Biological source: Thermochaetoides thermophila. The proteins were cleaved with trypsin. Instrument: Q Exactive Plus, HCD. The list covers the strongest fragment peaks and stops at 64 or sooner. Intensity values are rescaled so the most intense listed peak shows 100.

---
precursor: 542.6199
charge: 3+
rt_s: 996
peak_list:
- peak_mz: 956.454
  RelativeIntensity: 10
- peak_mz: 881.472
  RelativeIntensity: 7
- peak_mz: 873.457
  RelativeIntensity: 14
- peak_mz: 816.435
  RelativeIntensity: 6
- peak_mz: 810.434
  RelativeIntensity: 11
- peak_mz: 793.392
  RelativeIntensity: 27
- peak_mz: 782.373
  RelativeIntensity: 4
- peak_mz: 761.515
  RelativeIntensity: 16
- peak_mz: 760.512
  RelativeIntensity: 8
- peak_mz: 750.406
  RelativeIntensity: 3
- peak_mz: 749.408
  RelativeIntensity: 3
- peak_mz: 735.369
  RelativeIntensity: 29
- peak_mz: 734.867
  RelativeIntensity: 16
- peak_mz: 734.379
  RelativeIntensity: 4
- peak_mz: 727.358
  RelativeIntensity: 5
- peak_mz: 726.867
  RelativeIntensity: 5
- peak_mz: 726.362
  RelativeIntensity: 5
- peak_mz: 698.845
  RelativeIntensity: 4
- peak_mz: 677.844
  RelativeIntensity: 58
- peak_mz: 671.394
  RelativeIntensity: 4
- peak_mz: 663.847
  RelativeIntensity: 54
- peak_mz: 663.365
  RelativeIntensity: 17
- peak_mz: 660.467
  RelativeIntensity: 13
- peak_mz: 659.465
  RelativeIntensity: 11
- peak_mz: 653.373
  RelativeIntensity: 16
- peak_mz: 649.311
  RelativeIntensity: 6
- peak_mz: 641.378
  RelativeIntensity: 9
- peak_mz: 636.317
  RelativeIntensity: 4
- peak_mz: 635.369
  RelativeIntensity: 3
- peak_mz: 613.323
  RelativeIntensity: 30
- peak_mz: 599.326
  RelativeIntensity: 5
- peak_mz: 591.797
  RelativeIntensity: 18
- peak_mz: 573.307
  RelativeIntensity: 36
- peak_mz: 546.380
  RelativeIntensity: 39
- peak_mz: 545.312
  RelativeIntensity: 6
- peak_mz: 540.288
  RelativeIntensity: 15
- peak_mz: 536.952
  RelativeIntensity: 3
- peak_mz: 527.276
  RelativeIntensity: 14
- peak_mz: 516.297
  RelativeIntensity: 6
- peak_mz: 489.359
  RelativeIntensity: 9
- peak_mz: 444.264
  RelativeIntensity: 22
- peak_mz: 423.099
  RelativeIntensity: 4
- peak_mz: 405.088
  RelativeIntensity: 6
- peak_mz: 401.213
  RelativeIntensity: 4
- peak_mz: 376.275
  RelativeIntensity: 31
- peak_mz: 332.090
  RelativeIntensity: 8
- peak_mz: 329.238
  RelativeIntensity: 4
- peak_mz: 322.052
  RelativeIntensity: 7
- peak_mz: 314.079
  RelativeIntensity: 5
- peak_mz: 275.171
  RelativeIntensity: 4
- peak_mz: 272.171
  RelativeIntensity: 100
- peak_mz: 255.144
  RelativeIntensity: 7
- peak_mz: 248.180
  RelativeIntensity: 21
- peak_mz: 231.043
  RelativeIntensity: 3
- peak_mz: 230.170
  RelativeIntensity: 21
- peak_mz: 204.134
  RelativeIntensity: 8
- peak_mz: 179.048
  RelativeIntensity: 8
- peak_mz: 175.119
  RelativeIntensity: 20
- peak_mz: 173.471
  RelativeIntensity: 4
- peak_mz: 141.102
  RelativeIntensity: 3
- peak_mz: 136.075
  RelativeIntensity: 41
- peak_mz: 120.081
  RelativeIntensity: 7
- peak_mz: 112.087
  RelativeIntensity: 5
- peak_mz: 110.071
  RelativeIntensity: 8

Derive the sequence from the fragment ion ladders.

The precursor m/z of 542.6199 at charge 3+ translates to a neutral mass of 1624.838 Da.

Stepping through the y ions from the C-terminus, beginning from water plus a proton (19.018):
y1 175.119: +156.101 = R
y2 272.171: +97.052 = P
y3 401.213: +129.042 = E
Gap between the last y ion and the whole peptide (MH+): 1224.63 = a gap, left open

b series read N-terminus first; origin at a proton (1.007):
b1 329.238: +328.231 = V with the terminal +229.16
b2 444.264: +115.026 = D
b3 573.307: +129.043 = E
b5 793.392: +220.085 = possibly G + Y (order not shown)
b6 956.454: +163.062 = Y

Joining the ladders at b 956.454 and y 401.213: 269.19 = possibly L/I + R (order not shown)

So far the sequence reads (tmt)-VDE<220.085>Y<269.19>EPR, with masses in place of the unread parts.

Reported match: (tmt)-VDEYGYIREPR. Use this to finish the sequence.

YG accounts for the 220.085 gap (calc. 220.085).
IR accounts for the 269.19 gap (calc. 269.185).
Its calculated mass is 1624.841 Da, and the precursor gives 1624.838.

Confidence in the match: 0.99
Fragment annotation: immonium R-NH3 (112.087); immonium Y (136.075); y1 (175.119); tag ion (230.170); y2-NH3 (255.144); y2 (272.171); b1 (329.238); y3 (401.213); b2 (444.264); y8++ (527.276); y4-NH3 (540.288); a3 (545.312); b3 (573.307); y9++ (591.797); b8++ (613.323); y10++ (649.311); y5-NH3 (653.373); b9++ (677.844); b5 (793.392); y6-NH3 (816.435); y7-NH3 (873.457); b6 (956.454)